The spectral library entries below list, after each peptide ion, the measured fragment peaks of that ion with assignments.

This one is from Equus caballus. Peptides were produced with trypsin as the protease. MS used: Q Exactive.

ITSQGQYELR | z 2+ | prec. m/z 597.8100
101.071 / 0.27 = immonium Q
105.066 / 0.21
110.072 / 0.18
120.081 / 0.45
129.102 / 0.34
130.087 / 0.21
136.076 / 0.39 = immonium Y
142.123 / 0.36
143.118 / 0.41
147.113 / 0.20
166.053 / 0.20
171.076 / 0.09 = internal TS-H2O
175.119 / 0.56 = y1
176.107 / 0.18
181.061 / 0.15
187.144 / 0.64 = a2
189.087 / 0.17 = internal TS
197.128 / 0.24 = b2-H2O
199.071 / 0.15
213.087 / 0.19
215.139 / 0.44 = b2
216.098 / 0.36 = internal SQ
268.165 / 0.20
277.085 / 0.18
288.203 / 0.40 = y2
301.187 / 0.10
339.204 / 0.38
449.925 / 0.15
452.287 / 0.10
580.309 / 0.27 = y4
708.367 / 0.16 = y5
765.389 / 1.00 = y6
893.445 / 0.22 = y7
980.479 / 0.91 = y8
1081.525 / 0.30 = y9
How sure: 99%

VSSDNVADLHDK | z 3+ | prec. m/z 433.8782
110.072 / 1.00 = immonium H
114.092 / 0.15
120.081 / 0.13
129.102 / 0.58 = y1-H2O
130.086 / 0.21 = y1-NH3
136.076 / 0.35
141.102 / 0.18
147.077 / 0.32 = internal SS-CO
147.113 / 0.29 = y1
149.024 / 0.18
156.077 / 0.14
157.061 / 0.39 = internal SS-H2O
159.113 / 0.41 = a2
169.097 / 0.15 = b2-H2O
175.072 / 0.30 = internal SS
175.119 / 0.18
186.124 / 0.25 = internal NV-CO
187.108 / 0.21 = b2
197.129 / 0.14
201.124 / 0.08
203.066 / 0.17 = internal SD
210.951 / 0.27
214.119 / 0.08 = internal NV
230.077 / 0.24 = internal DN
251.150 / 0.13 = internal LH
253.093 / 0.39 = internal HD
262.140 / 0.29 = y2
271.104 / 0.12
272.088 / 0.17 = internal SSD-H2O
290.098 / 0.15 = internal SSD
311.661 / 0.14
317.110 / 0.25 = internal SDN
366.178 / 0.22 = internal DLH
371.158 / 0.14 = b4-H2O
399.199 / 0.47 = y3
404.141 / 0.19 = internal SSDN
409.220 / 0.17
437.214 / 0.16 = internal ADLH
512.282 / 0.31 = y4
552.242 / 0.16
627.311 / 0.24 = y5
698.347 / 0.87 = y6
797.414 / 0.16 = y7
How sure: 99%

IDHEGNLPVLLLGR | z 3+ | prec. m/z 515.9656
110.072 / 0.44 = immonium H
114.092 / 0.20
120.081 / 0.70
127.087 / 0.76
129.103 / 1.00
130.087 / 0.07
136.076 / 0.50
147.113 / 0.12
158.093 / 0.16 = y1-NH3
169.134 / 0.42
170.097 / 0.59
171.113 / 0.13
171.149 / 0.07
173.092 / 0.11
175.119 / 0.32 = y1
186.113 / 0.11
186.124 / 0.17
189.128 / 0.32
197.129 / 0.28
199.181 / 0.17
201.123 / 0.07 = a2
203.139 / 0.58
205.122 / 0.24
207.113 / 0.12
207.138 / 0.14
211.145 / 0.14
215.139 / 0.11
217.133 / 0.12
227.175 / 0.19
231.098 / 0.12
232.141 / 0.14 = y2
242.114 / 0.15
243.117 / 0.64
243.134 / 0.19
270.109 / 0.34
290.135 / 0.12
300.193 / 0.12
345.224 / 0.36 = y3
358.125 / 0.25
366.177 / 0.14 = b3
387.198 / 0.21
403.146 / 0.70
403.219 / 0.15
458.309 / 0.53 = y4
495.221 / 0.12 = b4
571.393 / 0.67 = y5
666.285 / 0.44 = b6
670.462 / 0.38 = y6
767.514 / 0.36 = y7
779.369 / 0.44 = b7
How sure: 99%

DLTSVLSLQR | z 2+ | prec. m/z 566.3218
101.072 / 0.06 = immonium Q
110.072 / 0.56
120.081 / 0.32
129.102 / 0.38
130.087 / 0.22
136.076 / 0.44
140.071 / 0.11
141.102 / 0.06
145.061 / 0.06
147.113 / 0.22
156.102 / 0.06
163.071 / 0.16
171.076 / 0.06 = internal TS-H2O
173.129 / 0.14
175.119 / 0.18 = y1
183.113 / 0.12
187.145 / 0.09
189.087 / 0.09 = internal TS
201.087 / 0.10
201.124 / 1.00 = a2
203.139 / 0.09
229.119 / 0.30 = b2
230.113 / 0.09
239.139 / 0.16
262.140 / 0.06
265.118 / 0.13
270.145 / 0.10
293.113 / 0.17
312.156 / 0.06 = b3-H2O
319.161 / 0.06
330.166 / 0.11 = b3
381.177 / 0.11
466.231 / 0.10
503.295 / 0.29 = y4
616.380 / 0.36 = y5
715.446 / 0.12 = y6
802.480 / 0.30 = y7
903.528 / 0.24 = y8
How sure: 99%